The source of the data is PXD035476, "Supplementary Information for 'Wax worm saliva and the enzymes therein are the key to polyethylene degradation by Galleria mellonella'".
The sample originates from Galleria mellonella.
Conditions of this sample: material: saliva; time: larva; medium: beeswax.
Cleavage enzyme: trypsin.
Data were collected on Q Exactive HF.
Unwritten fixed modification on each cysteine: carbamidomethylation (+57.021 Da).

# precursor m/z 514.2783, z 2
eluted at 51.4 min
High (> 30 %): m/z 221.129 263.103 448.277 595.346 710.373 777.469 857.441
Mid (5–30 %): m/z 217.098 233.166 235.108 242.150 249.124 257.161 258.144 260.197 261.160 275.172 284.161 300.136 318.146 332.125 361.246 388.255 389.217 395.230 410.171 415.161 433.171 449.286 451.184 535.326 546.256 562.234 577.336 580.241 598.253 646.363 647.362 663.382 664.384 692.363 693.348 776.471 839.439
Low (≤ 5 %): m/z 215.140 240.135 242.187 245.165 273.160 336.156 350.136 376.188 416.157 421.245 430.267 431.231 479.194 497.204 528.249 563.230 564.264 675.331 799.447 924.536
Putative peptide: GLFDFSTIK
Chance of being right: 0.99
Precursor mass error: +3.4 ppm
Share of listed intensity explained: 46%
Bonds covered: 6 of 8
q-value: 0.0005
Neutral mass: 1026.542 Da
Order taken from the database: G1-L2, I8-K9
Labelled peaks:
260.197  y2
361.246  y3
448.277  y4
595.346  y5
710.373  y6
857.441  y7
242.187  y2-H2O
430.267  y4-H2O
577.336  y5-H2O
692.363  y6-H2O
693.348  y6-NH3
839.439  y7-H2O
318.146  int. FST-H2O
332.125  int. DFS-H2O
336.156  int. FST
350.136  int. DFS
376.188  int. LFD
410.171  int. FDF
451.184  int. DFST
497.204  int. FDFS